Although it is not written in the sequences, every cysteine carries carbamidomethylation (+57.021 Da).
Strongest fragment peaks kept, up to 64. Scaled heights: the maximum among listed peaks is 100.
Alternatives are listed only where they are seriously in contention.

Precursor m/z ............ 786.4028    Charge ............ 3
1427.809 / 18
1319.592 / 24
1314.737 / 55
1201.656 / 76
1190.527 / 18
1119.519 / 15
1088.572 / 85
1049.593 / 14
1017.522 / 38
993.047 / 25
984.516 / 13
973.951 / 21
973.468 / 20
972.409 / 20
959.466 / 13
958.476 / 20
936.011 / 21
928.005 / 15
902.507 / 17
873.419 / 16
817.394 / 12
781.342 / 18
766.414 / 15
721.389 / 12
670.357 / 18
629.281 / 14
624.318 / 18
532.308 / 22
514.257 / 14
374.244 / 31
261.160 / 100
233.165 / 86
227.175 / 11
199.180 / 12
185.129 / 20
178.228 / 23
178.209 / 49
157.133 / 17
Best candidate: ALVQSLLAK[GG]EAFDEVDMAHR
Assignment confidence: very likely
Monoisotopic mass: 2356.1845 Da; Intensity explained: 16%; Observed mass: 2356.187 Da; Stretches of unproven order: A1-L2, V3-Q4, S5-L6, L7-K9, A11-F12, D13-V15, M17-R20
Peak identities:
y(11): 1319.592
y(16)²⁺: 973.468
y(8): 972.409
b(2): 185.129
y(10): 1190.527
a(2): 157.133
y(14)²⁺: 873.419
y(5): 629.281
y(4): 514.257

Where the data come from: The sample was taken from Homo sapiens. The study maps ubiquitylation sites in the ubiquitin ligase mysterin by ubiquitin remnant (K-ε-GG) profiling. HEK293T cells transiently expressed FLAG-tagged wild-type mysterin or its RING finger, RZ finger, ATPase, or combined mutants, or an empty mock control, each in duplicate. Sample conditions: strain: HEK293T; material: cells; genotype: mysterin RING finger mutant (H4014N) overexpression; extract: K-ε-GG ubiquitin remnant peptide enrichment. Enzyme: trypsin. Fragmentation: HCD; instrument: Orbitrap Fusion Lumos.